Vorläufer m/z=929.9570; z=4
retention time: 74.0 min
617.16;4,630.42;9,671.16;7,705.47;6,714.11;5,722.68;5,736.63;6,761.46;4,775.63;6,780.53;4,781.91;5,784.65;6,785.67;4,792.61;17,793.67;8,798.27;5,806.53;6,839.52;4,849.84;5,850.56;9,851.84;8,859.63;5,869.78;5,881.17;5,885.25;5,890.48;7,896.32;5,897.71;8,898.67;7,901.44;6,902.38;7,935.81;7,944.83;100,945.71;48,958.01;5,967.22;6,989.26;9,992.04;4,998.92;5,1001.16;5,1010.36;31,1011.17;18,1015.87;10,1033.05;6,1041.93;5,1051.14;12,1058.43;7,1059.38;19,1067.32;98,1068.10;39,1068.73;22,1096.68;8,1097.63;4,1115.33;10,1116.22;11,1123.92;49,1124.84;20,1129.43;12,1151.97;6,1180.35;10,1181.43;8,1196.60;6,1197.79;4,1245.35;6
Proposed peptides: {"FNKDQQSAFYEILNMPNLNEEQRN[Deamidated]GFIQSLK": "25%", "FNKDQQSAFYEILNMPN[Deamidated]LNEEQRNGFIQSLK": "5%", "anything else": "70%"}
Same sequence; the site is what is uncertain.
Assignments for the leading candidate:
617.16;4 unassigned,630.42;9 y16+++,671.16;7 unassigned,705.47;6 unassigned,714.11;5 unassigned,722.68;5 unassigned,736.63;6 unassigned,761.46;4 b6+,775.63;6 unassigned,780.53;4 unassigned,781.91;5 unassigned,784.65;6 unassigned,785.67;4 unassigned,792.61;17 y7+,793.67;8 y7+ 13C,798.27;5 unassigned,806.53;6 unassigned,839.52;4 unassigned,849.84;5 unassigned,850.56;9 unassigned,851.84;8 unassigned,859.63;5 unassigned,869.78;5 unassigned,881.17;5 unassigned,885.25;5 unassigned,890.48;7 unassigned,896.32;5 unassigned,897.71;8 unassigned,898.67;7 unassigned,901.44;6 b8-H2O+,902.38;7 unassigned,935.81;7 unassigned,944.83;100 y16++,945.71;48 unassigned,958.01;5 unassigned,967.22;6 unassigned,989.26;9 unassigned,992.04;4 unassigned,998.92;5 unassigned,1001.16;5 unassigned,1010.36;31 y17++,1011.17;18 unassigned,1015.87;10 unassigned,1033.05;6 unassigned,1041.93;5 unassigned,1051.14;12 unassigned,1058.43;7 unassigned,1059.38;19 unassigned,1067.32;98 y18++,1068.10;39 unassigned,1068.73;22 b18-H2O++,1096.68;8 unassigned,1097.63;4 unassigned,1115.33;10 unassigned,1116.22;11 unassigned,1123.92;49 y19++,1124.84;20 unassigned,1129.43;12 unassigned,1151.97;6 unassigned,1180.35;10 y20++,1181.43;8 unassigned,1196.60;6 unassigned,1197.79;4 unassigned,1245.35;6 unassigned

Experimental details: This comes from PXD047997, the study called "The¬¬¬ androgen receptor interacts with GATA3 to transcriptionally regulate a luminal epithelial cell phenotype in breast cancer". The sample material stems from Homo sapiens. The peptides come from proteins digested with trypsin. Fragmentation was carried out by CID, with LTQ Orbitrap Velos as the instrument. Fragment m/z values are accurate only to about 0.5.